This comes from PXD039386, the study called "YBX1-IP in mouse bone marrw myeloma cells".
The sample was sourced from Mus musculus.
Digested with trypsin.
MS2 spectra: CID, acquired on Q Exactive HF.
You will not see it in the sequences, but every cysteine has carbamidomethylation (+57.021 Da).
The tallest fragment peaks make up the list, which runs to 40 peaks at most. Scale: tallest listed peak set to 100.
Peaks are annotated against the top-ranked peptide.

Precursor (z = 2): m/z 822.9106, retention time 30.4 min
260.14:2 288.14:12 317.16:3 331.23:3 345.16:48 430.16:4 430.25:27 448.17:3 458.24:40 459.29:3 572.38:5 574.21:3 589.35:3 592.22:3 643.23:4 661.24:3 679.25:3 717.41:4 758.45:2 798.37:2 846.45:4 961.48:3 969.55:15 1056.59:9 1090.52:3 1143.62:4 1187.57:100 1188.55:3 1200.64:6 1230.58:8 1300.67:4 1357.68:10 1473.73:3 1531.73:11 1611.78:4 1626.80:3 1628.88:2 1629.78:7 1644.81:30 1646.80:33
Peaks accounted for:
a2	260.14
b2	288.14
a3	317.16
b3	345.16
a4	430.25
b4	458.24
y5	589.35
y6	717.41
y7	846.45
y8	961.48
y9	1090.52
y10	1187.57
y11	1300.67
y12	1357.68
precursor	1644.81
Candidate: (carb)-IMGIPEDEQMGLLR
Assignment confidence: 85%
Lower-ranked matches: something unlisted, probability 15%
Modified residues: carbamylation on the N-terminus
Chemical formula: C69H117N19O23S2
Calculated monoisotopic mass: 1643.8011 Da
Share of listed intensity explained: 67%
Organism: Mus musculus
Neutral mass: 1643.807 Da
Order not shown by the fragments: I1-M2, M10-R14